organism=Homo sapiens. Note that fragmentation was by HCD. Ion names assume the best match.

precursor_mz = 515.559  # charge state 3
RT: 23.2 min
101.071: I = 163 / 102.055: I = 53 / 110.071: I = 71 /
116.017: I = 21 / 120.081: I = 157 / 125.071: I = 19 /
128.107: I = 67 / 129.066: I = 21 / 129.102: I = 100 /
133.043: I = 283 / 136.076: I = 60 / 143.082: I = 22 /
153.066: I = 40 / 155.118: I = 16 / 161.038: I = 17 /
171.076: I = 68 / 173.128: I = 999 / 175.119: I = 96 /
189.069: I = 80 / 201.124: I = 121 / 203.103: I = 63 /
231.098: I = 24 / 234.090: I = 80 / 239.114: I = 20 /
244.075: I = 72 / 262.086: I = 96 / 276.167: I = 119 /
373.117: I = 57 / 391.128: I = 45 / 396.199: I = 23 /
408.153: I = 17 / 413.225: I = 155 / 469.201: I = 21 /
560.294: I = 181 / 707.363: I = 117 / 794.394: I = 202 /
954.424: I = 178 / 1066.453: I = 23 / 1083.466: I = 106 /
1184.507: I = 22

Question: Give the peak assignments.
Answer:
imm. E: 102.06
imm. H: 110.07
imm. F: 120.08
imm. C(cam): 133.04
a2: 173.13
y1: 175.12
b2: 201.12
internal-TE-CO: 203.10
internal-TE: 231.10
internal-C[Carbamidomethyl]T-CO: 234.09
internal-HT: 239.11
internal-C[Carbamidomethyl]T-H2O: 244.08
internal-C[Carbamidomethyl]T: 262.09
y2: 276.17
internal-C[Carbamidomethyl]TE-H2O: 373.12
internal-C[Carbamidomethyl]TE: 391.13
y3-NH3: 396.20
y3: 413.23
y7-NH3²⁺: 469.20
y4: 560.29
y5: 707.36
y6: 794.39
y7: 954.42
y8: 1083.47
y9: 1184.51

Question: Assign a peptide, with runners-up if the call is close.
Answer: TVC[Carbamidomethyl]TEC[Carbamidomethyl]SFFHTR
Match probability: 99%

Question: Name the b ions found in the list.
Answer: b2.

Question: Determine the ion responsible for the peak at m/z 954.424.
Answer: Peak at m/z 954.424, assigned y7: the last 7 residues (CSFFHTR), charge 1+.